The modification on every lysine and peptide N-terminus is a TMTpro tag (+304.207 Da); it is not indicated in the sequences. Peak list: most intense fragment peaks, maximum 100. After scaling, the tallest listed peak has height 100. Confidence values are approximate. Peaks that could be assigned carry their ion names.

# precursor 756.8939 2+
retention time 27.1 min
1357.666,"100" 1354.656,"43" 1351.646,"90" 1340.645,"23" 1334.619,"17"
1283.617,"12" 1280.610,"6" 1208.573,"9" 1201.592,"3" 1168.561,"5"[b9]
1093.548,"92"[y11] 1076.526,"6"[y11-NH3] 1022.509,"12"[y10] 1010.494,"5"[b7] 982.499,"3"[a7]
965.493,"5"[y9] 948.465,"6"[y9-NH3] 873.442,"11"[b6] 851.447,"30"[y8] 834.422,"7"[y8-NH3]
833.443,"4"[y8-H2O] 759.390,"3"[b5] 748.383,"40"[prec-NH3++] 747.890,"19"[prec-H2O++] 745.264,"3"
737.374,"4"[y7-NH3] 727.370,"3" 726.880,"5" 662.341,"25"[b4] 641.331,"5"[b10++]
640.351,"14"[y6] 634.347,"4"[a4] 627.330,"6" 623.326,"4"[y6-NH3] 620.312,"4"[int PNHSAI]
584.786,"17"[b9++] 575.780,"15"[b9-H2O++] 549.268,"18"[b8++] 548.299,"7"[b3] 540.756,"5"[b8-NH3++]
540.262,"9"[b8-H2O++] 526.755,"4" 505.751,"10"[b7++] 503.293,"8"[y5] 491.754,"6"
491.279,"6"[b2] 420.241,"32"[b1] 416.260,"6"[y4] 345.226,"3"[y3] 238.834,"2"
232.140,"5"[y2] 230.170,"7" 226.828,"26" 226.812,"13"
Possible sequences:
  DAGNPNHSAIGR 99%
PTMs: only the fixed ones
Molecular formula: C56[13C]7H102N20[15N]2O21
Calculated mass: 1511.7765 Da
Backbone bonds with an ion: 10 of 11
Species: Bdellovibrio bacteriovorus
Order not fixed by the main ion series: G11-R12

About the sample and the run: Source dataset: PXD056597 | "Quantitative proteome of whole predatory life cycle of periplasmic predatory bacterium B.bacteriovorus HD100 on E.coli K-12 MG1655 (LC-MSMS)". Taxonomy: Bdellovibrio bacteriovorus HD100. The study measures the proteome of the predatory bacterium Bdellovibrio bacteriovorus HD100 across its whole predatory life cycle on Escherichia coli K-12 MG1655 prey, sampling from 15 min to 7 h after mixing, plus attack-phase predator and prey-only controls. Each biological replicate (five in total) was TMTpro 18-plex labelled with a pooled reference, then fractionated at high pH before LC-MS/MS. Conditions of this sample: strain: HD100 and K-12 MG1655; material: cell pellet; genotype: wild type; medium: Ca/HEPES buffer. Proteins were cut into peptides with trypsin. The instrument used was Orbitrap Fusion Lumos.